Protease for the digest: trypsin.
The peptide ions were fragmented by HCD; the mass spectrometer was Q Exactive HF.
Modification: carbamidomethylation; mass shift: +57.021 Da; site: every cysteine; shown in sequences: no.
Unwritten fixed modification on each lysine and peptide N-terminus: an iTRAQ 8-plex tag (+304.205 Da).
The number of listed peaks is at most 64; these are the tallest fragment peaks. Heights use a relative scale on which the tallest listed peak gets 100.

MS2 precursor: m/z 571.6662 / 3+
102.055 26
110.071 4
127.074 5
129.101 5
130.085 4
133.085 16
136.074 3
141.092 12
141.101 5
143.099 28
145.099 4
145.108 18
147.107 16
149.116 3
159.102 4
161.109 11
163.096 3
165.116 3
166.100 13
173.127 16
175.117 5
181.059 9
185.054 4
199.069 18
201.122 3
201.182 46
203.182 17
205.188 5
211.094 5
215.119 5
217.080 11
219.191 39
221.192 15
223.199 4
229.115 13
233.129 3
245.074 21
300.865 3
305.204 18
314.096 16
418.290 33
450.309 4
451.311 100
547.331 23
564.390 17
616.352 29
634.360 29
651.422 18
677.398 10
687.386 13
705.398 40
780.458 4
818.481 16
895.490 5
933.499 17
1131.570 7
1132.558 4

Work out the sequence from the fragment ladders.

The neutral mass calculated from the precursor m/z 571.6662 and charge 3+ is 1711.977 Da.

We read the y series from the C-terminus, starting from water plus a proton (19.018):
y1 451.311: +432.293 = K(+304.21)
y2 564.390: +113.079 = L/I
y3 651.422: +87.032 = S
y4 780.458: +129.036 = E
y5 895.490: +115.032 = D
Spacing between the final y ion and MH+: 817.49 = a gap, left open

The b series goes from the N-terminus, and its starting value is a proton (1.007):
b1 418.290: +417.283 = L/I with the terminal +304.21
b2 547.331: +129.041 = E
b3 634.360: +87.029 = S
b4 705.398: +71.038 = A
b5 818.481: +113.083 = L/I
b6 933.499: +115.018 = D

Answer: the peptide is LESAIDESIK, with calculated mass 1711.982 Da. These steps cannot tell L from I.

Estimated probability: 99%
Interpreted peaks: y1 451.311, y2 564.390, y3 651.422, y4 780.458, y5 895.490, b1 418.290, b2 547.331, b3 634.360, b4 705.398, b5 818.481, b6 933.499, b3-H2O 616.352, b4-H2O 687.386, b8-H2O 1131.570, a4 677.398, Imm-E 102.055